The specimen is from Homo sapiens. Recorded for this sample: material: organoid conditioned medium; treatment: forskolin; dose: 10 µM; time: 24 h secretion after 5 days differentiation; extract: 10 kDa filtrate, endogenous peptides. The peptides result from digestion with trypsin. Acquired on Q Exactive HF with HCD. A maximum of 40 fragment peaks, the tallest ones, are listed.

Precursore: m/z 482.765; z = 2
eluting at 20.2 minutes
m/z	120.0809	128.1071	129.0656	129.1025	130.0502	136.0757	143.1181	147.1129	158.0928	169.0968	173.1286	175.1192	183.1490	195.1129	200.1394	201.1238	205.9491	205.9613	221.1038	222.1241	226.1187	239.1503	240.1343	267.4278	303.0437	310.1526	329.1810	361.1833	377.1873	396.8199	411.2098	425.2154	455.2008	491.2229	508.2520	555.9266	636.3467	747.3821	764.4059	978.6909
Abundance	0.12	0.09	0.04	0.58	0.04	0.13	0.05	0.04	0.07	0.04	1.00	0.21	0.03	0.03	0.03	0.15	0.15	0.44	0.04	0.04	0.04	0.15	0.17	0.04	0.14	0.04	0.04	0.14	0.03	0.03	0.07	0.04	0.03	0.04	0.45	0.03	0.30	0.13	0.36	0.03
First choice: SLQKFGER
Certainty: tentative
Alternative assignments: SIQKFGER (tentative)
These differ only by I and L, which have the same mass.
Measured neutral mass: 963.515 Da
Peak identities, assuming the first: {"120.08": "imm. F", "158.09": "y1-NH3", "173.13": "a2", "175.12": "y1", "201.12": "b2", "329.18": "b3", "361.18": "y3", "491.22": "y4-NH3", "508.25": "y4", "636.35": "y5", "747.38": "y6-NH3", "764.41": "y6"}